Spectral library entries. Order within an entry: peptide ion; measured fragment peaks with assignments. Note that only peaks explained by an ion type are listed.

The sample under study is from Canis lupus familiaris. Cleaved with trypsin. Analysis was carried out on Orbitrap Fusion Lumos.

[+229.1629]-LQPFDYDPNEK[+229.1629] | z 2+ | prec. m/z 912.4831
120.080 3 imm(F)
136.075 3 imm(Y)
212.103 4 internal PN
230.170 73 cleaved tag
315.259 20 a1
343.254 42 b1
360.155 7 internal PFD
376.276 33 y1
443.318 12 a2
471.313 49 b2
505.320 4 y2
619.358 4 y3
638.246 5 internal PFDYD
716.415 100 y4
830.462 22 b5
1091.534 5 b7-17
1108.552 27 b7
1109.523 6 y7
1353.649 11 y9
Certainty: near certain, 99%

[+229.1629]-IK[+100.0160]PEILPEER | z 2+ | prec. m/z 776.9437
175.119 37 y1
199.108 9 internal PE-28
227.102 26 internal PE
230.170 100 cleaved tag
287.135 5 y2-17
304.161 59 y2
340.186 14 internal PEI
343.254 10 b1
356.145 11 internal PEE
513.232 18 y4-17
530.258 26 y4
543.371 20 a2
571.367 73 b2
756.426 25 y6
769.463 9 a4
797.463 37 b4
882.556 12 a5
885.469 11 y7
910.549 33 b5
982.522 83 y8
1023.631 28 b6
1249.728 10 b8
1378.760 8 b9
Certainty: very likely, 90%

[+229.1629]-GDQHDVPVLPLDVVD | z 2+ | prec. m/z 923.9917
230.170 9 cleaved tag
310.213 14 internal PVL
326.171 72 internal PLD
402.218 15 b2
425.238 25 internal PLDV
439.255 11 internal LPLD
489.746 35 b7(2+)
524.308 7 internal PLDVV
530.276 10 b3
539.281 25 b8(2+)
595.822 14 b9(2+)
657.347 8 y6
667.335 11 b4
758.398 6 b12(2+)
782.363 100 b5
853.437 10 a6
881.432 80 b6
978.481 12 b7
1049.556 11 a8
1077.553 24 b8
1162.637 13 y11-18
1190.636 31 b9
Certainty: near certain, 99%

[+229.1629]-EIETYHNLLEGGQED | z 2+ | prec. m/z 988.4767
110.071 21 imm(H)
134.045 2 y1
136.076 3 imm(Y)
186.088 3 internal GQ
230.170 15 cleaved tag
243.109 4 internal GGQ
243.134 3 internal IE
245.077 6 y2-18
252.109 9 internal HN
331.219 4 a1
359.213 7 b1
373.132 3 y3-18
431.139 3 y4-17
444.304 4 a2
472.298 4 b2
601.336 19 b3
615.324 27 b8(2+)
671.865 6 b9(2+)
684.379 7 b4-18
702.389 32 b4
736.385 3 b10(2+)
837.458 17 a5
847.443 14 b5-18
865.453 57 b5
974.513 5 a6
1002.511 12 b6
1116.554 100 b7
1229.637 5 b8
Certainty: near certain, 99%

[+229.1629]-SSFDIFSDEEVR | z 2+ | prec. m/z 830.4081
120.081 13 imm(F)
158.092 17 y1-17
175.119 74 y1
230.170 95 cleaved tag
257.161 19 y2-17
274.187 86 y2
289.207 21 a1
317.203 21 b1
350.135 17 internal SFD
404.234 24 b2
523.309 11 a3
532.272 66 y4
666.330 100 b4
779.414 49 b5
926.480 14 b6
994.482 39 y8
1128.538 34 b8
Certainty: near certain, 99%